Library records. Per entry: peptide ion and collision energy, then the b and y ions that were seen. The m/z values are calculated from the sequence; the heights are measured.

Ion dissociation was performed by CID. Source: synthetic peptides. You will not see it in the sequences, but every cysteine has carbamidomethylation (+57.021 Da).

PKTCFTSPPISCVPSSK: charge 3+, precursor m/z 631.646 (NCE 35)
> mz:226.155 ab:2 <b2>
> mz:234.145 ab:1 <y2>
> mz:244.120 ab:1 <b4^2>
> mz:259.153 ab:1 <y5^2>
> mz:317.655 ab:1 <b5^2>
> mz:321.177 ab:2 <y3>
> mz:327.203 ab:1 <b3>
> mz:339.168 ab:1 <y6^2>
> mz:368.178 ab:1 <b6^2>
> mz:382.684 ab:4 <y7^2>
> mz:411.694 ab:3 <b7^2>
> mz:418.230 ab:13 <y4>
> mz:460.221 ab:7 <b8^2>
> mz:487.752 ab:8 <y9^2>
> mz:508.747 ab:3 <b9^2>
> mz:517.298 ab:5 <y5>
> mz:536.279 ab:100 <y10^2>
> mz:565.289 ab:12 <b10^2>
> mz:579.795 ab:13 <y11^2>
> mz:608.805 ab:9 <b11^2>
> mz:634.302 ab:1 <b5>
> mz:677.329 ab:11 <y6>
> mz:688.820 ab:2 <b12^2>
> mz:735.349 ab:8 <b6>
> mz:738.355 ab:8 <b13^2>
> mz:764.361 ab:32 <y7>
> mz:786.881 ab:1 <b14^2>
> mz:822.381 ab:50 <b7>
> mz:830.397 ab:1 <b15^2>
> mz:834.392 ab:4 <y15^2>
> mz:873.913 ab:1 <b16^2>
> mz:877.445 ab:8 <y8>
> mz:898.440 ab:1 <y16^2>
> mz:919.434 ab:1 <b8>
> mz:974.498 ab:22 <y9>
> mz:1016.487 ab:1 <b9>
> mz:1071.550 ab:4 <y10>
> mz:1129.571 ab:3 <b10>
> mz:1158.582 ab:1 <y11>
> mz:1216.603 ab:1 <b11>
> mz:1259.630 ab:1 <y12>

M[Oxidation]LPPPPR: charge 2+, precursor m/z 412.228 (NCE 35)
> mz:175.119 ab:1 <y1>
> mz:261.127 ab:41 <b2>
> mz:272.172 ab:1 <y2>
> mz:282.169 ab:77 <y5^2>
> mz:358.180 ab:2 <b3>
> mz:369.224 ab:2 <y3>
> mz:455.232 ab:3 <b4>
> mz:466.277 ab:4 <y4>
> mz:552.285 ab:1 <b5>
> mz:563.330 ab:100 <y5>
> mz:649.338 ab:1 <b6>
> mz:676.414 ab:1 <y6>

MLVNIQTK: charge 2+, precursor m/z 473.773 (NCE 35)
> mz:147.113 ab:1 <y1>
> mz:245.132 ab:44 <b2>
> mz:245.155 ab:44 <y4^2>
> mz:248.160 ab:6 <y2>
> mz:302.177 ab:1 <y5^2>
> mz:344.200 ab:14 <b3>
> mz:351.711 ab:4 <y6^2>
> mz:376.219 ab:9 <y3>
> mz:408.253 ab:4 <y7^2>
> mz:458.243 ab:4 <b4>
> mz:489.303 ab:9 <y4>
> mz:571.327 ab:5 <b5>
> mz:603.346 ab:48 <y5>
> mz:702.414 ab:100 <y6>
> mz:800.433 ab:3 <b7>
> mz:815.499 ab:20 <y7>

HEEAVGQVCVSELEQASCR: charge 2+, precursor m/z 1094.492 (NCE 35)
> mz:335.150 ab:1 <y2>
> mz:396.151 ab:5 <b3>
> mz:422.182 ab:9 <y3>
> mz:467.188 ab:15 <b4>
> mz:493.219 ab:11 <y4>
> mz:505.722 ab:1 <b9^2>
> mz:540.243 ab:1 <y9^2>
> mz:566.257 ab:34 <b5>
> mz:589.777 ab:1 <y10^2>
> mz:598.772 ab:1 <b11^2>
> mz:621.277 ab:20 <y5>
> mz:623.278 ab:8 <b6>
> mz:750.320 ab:22 <y6>
> mz:751.337 ab:27 <b7>
> mz:783.356 ab:1 <y13^2>
> mz:811.867 ab:1 <y14^2>
> mz:848.386 ab:1 <b15^2>
> mz:850.405 ab:44 <b8>
> mz:861.401 ab:1 <y15^2>
> mz:863.404 ab:27 <y7>
> mz:896.919 ab:1 <y16^2>
> mz:927.420 ab:1 <b17^2>
> mz:961.441 ab:3 <y17^2>
> mz:992.447 ab:18 <y8>
> mz:1007.436 ab:1 <b18^2>
> mz:1010.436 ab:17 <b9>
> mz:1025.962 ab:2 <y18^2>
> mz:1079.479 ab:55 <y9>
> mz:1109.504 ab:20 <b10>
> mz:1178.547 ab:24 <y10>
> mz:1196.536 ab:6 <b11>
> mz:1325.579 ab:13 <b12>
> mz:1338.578 ab:92 <y11>
> mz:1437.646 ab:47 <y12>
> mz:1438.663 ab:37 <b13>
> mz:1565.705 ab:14 <y13>
> mz:1567.706 ab:17 <b14>
> mz:1622.726 ab:100 <y14>
> mz:1695.764 ab:7 <b15>
> mz:1721.795 ab:19 <y15>
> mz:1766.801 ab:9 <b16>
> mz:1792.832 ab:19 <y16>
> mz:1853.833 ab:3 <b17>
> mz:1921.874 ab:18 <y17>